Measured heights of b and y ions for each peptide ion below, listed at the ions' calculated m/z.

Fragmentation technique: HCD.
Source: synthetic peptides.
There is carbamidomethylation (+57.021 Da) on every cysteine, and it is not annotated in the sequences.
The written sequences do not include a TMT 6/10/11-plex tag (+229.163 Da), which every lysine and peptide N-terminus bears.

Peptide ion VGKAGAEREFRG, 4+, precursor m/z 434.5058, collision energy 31
232.14 4 y2
329.24 6 b1
332.68 49 y5²⁺
372.26 38 b3²⁺
379.21 45 y3
386.26 3 b2
397.20 4 y6²⁺
407.78 23 b4²⁺
409.92 29 b8³⁺
432.72 3 y7²⁺
436.29 100 b5²⁺
450.59 3 y10³⁺
452.94 29 b9³⁺
461.23 4 y8²⁺
469.59 38 y11³⁺
471.81 71 b6²⁺
496.75 6 y9²⁺
501.96 18 b10³⁺
508.25 28 y4
536.33 48 b7²⁺
675.38 2 y10²⁺

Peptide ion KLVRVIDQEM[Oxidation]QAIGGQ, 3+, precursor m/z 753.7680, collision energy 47
147.08 58 y1
204.10 21 y2
261.12 11 y3
294.22 4 b1²⁺
350.76 4 b2²⁺
374.20 2 y4
400.29 7 b3²⁺
478.34 15 b4²⁺
527.88 4 b5²⁺
584.42 7 b6²⁺
587.43 12 b1
641.93 100 b7²⁺
700.51 4 b2
705.96 20 b8²⁺
770.48 35 b9²⁺
799.58 4 b3
844.00 2 b10²⁺
1054.75 1 b5
1282.86 4 b7

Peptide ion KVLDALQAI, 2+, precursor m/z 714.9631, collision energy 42
132.10 6 y1
203.14 2 y2
457.81 100 b4²⁺
493.33 37 b5²⁺
549.87 13 b6²⁺
587.43 5 b1
613.90 7 b7²⁺
686.50 2 b2
799.58 1 b3
914.61 10 b4
985.64 6 b5
1098.73 3 b6

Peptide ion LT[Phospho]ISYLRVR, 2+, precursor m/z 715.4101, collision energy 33
175.12 46 y1
274.19 26 y2
343.25 93 b1
430.29 11 y3
524.27 26 b2
543.37 8 y4
578.82 8 b7²⁺
628.35 13 b8²⁺
637.35 100 b3
793.47 50 y6
906.55 59 y7
1087.57 5 y8

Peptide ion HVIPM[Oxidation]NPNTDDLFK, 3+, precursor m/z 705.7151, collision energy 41
233.65 1 b2²⁺
290.19 4 b3²⁺
338.72 3 b4²⁺
367.23 72 b1
376.28 42 y1
412.24 2 b5²⁺
466.30 100 b2
523.34 46 y2
579.38 88 b3
636.43 22 y3
676.43 3 b4
751.46 15 y4
823.47 3 b5
866.48 9 y5
937.51 4 b6
967.53 7 y6
1081.57 3 y7
1178.63 4 y8

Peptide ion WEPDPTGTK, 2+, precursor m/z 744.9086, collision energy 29
376.28 6 y1
416.25 14 b1
477.32 2 y2
534.34 4 y3
545.29 46 b2
635.39 2 y4
732.45 100 y5
757.37 82 b4
847.47 2 y6
944.53 38 y7
955.47 1 b6
1073.57 8 y8
1113.54 2 b8

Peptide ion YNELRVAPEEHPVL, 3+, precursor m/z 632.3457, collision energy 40
231.17 12 y2
328.22 15 y3
393.23 7 b1
453.26 14 b5²⁺
502.79 5 b6²⁺
507.28 7 b2
538.31 15 b7²⁺
586.83 4 b8²⁺
636.32 21 b3
651.36 55 b9²⁺
715.88 100 b10²⁺
749.40 5 b4
784.41 15 b11²⁺
905.50 3 b5
1075.61 3 b7
1301.71 6 b9
1430.75 7 b10

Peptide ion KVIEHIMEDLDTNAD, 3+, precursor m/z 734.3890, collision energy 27
134.04 4 y1
205.08 19 y2
319.12 11 y3
400.29 3 b3²⁺
420.17 7 y4
464.82 6 b4²⁺
533.34 35 b5²⁺
589.89 47 b6²⁺
655.41 29 b7²⁺
719.93 28 b8²⁺
777.44 87 b9²⁺
799.58 1 b3
833.98 40 b10²⁺
891.50 100 b11²⁺
942.02 28 b12²⁺
999.04 17 b13²⁺

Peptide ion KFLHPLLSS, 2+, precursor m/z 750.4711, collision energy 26
306.17 4 y3
492.82 71 b4²⁺
516.30 41 y5
541.35 18 b5²⁺
587.43 5 b1
597.89 86 b6²⁺
653.36 6 y6
654.43 100 b7²⁺
697.95 36 b8²⁺
734.50 4 b2
766.45 1 y7
847.58 14 b3
913.51 2 y8
984.64 42 b4

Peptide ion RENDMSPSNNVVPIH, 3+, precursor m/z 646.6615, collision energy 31
156.08 54 y1
269.16 4 y2
366.21 27 y3
372.70 11 b4²⁺
438.22 2 b5²⁺
465.28 4 y4
481.73 5 b6²⁺
573.77 6 b8²⁺
630.80 19 b9²⁺
687.82 100 b10²⁺
737.35 57 b11²⁺
744.38 9 b4
786.89 37 b12²⁺
792.44 3 y7
835.41 5 b13²⁺
875.42 3 b5
879.47 3 y8
891.95 8 b14²⁺
962.46 6 b6

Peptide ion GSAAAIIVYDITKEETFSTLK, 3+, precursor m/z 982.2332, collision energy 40
287.19 10 b1
374.22 19 b2
376.28 48 y1
445.26 29 b3
489.36 16 y2
516.30 55 b4
587.34 100 b5
590.41 12 y3
677.44 17 y4
700.42 95 b6
770.95 6 y9²⁺
813.50 60 b7
821.48 6 y10²⁺
824.51 14 y5
878.02 18 y11²⁺
881.53 7 b13²⁺
912.57 29 b8
925.56 15 y6
935.53 4 y12²⁺
946.05 5 b14²⁺
1010.57 9 b15²⁺
1017.06 5 y13²⁺
1054.60 11 y7
1061.10 4 b16²⁺
1066.60 4 y14²⁺
1075.63 6 b9
1123.14 5 y15²⁺
1178.15 3 b18²⁺
1183.64 18 y8
1190.66 30 b10
1303.75 5 b11
1404.79 4 b12
1540.90 5 y9
1641.95 6 y10
1755.03 2 y11
1870.06 4 y12